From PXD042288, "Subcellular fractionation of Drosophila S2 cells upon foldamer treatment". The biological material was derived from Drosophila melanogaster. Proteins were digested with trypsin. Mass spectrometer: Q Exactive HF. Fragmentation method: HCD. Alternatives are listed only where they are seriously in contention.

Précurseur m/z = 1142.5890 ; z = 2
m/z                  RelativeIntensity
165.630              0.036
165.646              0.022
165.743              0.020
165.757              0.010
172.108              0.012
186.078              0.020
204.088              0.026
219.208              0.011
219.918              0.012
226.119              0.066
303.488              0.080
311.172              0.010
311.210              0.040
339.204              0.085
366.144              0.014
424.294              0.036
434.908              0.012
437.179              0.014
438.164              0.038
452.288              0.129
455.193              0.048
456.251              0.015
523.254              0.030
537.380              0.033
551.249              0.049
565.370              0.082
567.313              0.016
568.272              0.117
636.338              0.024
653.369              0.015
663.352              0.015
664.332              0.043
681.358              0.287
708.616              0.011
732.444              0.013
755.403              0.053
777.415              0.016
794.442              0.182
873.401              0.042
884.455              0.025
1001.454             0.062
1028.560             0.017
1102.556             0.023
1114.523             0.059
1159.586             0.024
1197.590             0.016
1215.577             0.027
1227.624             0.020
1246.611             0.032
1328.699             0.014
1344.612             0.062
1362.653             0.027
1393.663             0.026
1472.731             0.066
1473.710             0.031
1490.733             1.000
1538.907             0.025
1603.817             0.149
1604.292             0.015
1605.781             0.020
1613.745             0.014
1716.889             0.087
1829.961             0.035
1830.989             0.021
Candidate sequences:
1) NDPGALLIPFSGAFEHQLTEK (confidence 0.99)
Mods: none
Theoretical neutral mass: 2283.1535 Da
Mass error: +4.3 ppm
Share of listed intensity explained: 74%
Bonds covered: 10 of 20
Measured neutral mass: 2283.163 Da
Order not fixed by the main ion series: N1-A5, A13-F14, H16-K21
Fragment assignments: internal PGA = 226.12, internal PGAL = 339.20, b4-H2O+ = 366.14, b5-H2O+ = 437.18, b5-NH3+ = 438.16, internal PGALL = 452.29, b5+ = 455.19, b6-NH3+ = 551.25, internal PGALLI = 565.37, b6+ = 568.27, b7-H2O+ = 663.35, b7-NH3+ = 664.33, b7+ = 681.36, y6+ = 755.40, b8-NH3+ = 777.42, b8+ = 794.44, y7+ = 884.46, y9+ = 1102.56, y10+ = 1159.59, y11+ = 1246.61, y12+ = 1393.66, y13-H2O+ = 1472.73, y13-NH3+ = 1473.71, y13+ = 1490.73, y14+ = 1603.82, y15+ = 1716.89, y16+ = 1829.96